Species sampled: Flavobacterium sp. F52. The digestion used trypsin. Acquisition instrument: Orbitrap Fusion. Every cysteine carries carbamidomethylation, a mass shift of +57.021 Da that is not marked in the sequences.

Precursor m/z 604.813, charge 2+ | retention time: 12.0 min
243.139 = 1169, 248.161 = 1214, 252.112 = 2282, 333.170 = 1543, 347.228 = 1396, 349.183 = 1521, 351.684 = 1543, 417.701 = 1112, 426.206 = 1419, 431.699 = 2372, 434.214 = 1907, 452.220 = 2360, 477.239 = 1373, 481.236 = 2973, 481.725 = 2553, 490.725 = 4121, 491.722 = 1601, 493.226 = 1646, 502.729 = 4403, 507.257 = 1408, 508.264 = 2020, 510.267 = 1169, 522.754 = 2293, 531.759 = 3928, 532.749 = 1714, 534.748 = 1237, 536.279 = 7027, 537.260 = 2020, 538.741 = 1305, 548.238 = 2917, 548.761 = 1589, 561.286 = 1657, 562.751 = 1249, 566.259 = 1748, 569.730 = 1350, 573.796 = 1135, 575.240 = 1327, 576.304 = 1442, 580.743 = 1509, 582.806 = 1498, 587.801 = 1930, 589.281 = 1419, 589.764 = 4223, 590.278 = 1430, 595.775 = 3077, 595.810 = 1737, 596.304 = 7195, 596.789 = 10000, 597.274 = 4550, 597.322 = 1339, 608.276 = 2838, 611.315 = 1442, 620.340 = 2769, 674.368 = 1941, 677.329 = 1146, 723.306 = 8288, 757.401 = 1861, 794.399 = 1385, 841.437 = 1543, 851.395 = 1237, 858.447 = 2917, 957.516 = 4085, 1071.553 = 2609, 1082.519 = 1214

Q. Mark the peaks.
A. [(248.161, "y2"), (252.112, "b2"), (333.170, "b3-18"), (347.228, "y3"), (351.684, "b6^2"), (431.699, "b7^2"), (434.214, "b4-18"), (452.220, "b4"), (481.236, "b8^2"), (507.257, "y4"), (522.754, "b9-18^2"), (531.759, "b9^2"), (536.279, "y9^2"), (561.286, "a5"), (589.281, "b5"), (595.810, "parent-18^2"), (596.304, "parent-17^2"), (620.340, "y5"), (757.401, "y6"), (858.447, "y7"), (957.516, "y8"), (1071.553, "y9")]

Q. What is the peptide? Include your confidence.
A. HNVTHLCVTK - 0.99
Likely also present: LDEKDMQSSR (2+, m/z 604.78): y3 349.183, y4 477.239, y5 608.276, y6 723.306, y7 851.395